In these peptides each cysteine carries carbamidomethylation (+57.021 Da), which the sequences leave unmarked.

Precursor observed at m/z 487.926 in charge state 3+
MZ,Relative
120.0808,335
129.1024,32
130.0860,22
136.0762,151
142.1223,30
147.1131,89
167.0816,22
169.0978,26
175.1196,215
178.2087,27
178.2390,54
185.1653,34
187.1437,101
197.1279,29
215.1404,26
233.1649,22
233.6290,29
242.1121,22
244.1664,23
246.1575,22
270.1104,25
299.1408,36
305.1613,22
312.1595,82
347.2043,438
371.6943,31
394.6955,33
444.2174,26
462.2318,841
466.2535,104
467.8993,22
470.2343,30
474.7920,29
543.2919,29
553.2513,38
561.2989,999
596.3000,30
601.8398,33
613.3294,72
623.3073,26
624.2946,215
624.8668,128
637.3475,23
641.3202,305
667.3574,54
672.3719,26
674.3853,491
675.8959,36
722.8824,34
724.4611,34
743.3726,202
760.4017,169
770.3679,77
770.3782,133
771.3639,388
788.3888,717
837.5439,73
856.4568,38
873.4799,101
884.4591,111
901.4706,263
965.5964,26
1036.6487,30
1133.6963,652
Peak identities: 175.1196 y1 | 246.1575 y2 | 347.2043 y3 | 462.2318 y4 | 561.2989 y5 | 674.3853 y6 | 601.8398 y11++ | 667.3574 y12++ | 641.3202 b6 | 788.3888 b7 | 394.6955 b7++ | 901.4706 b8 | 444.2174 y4-H2O | 543.2919 y5-H2O | 466.2535 y9-H2O++ | 553.2513 b5-NH3 | 623.3073 b6-H2O | 624.2946 b6-NH3 | 312.1595 b6-H2O++ | 770.3782 b7-H2O | 771.3639 b7-NH3 | 613.3294 a6 | 873.4799 a8 | 120.0808 immonium F
Best candidate: QMRPGAFLVN[Deamidated]TAR
How sure: 0.99
Modifications: deamidation on N10 | Monoisotopic mass: 1460.7558 Da | Share of listed intensity explained: 69% | Backbone bonds with an ion: 9 of 12 | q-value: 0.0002 | Order taken from the database: R3-A6

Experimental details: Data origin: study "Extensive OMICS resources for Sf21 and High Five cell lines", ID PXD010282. Species listed for the study: Spodoptera frugiperda and Trichoplusia ni. Sample details: strain: High Five; material: cells; extract: tryptic peptides, high pH reversed-phase prefractionated; method: MaxQuant Andromeda peak list, HCD FTMS. Proteins were cut into peptides with trypsin. The peak lists were processed by MaxQuant, which moves fragments of known charge to their 1+ m/z.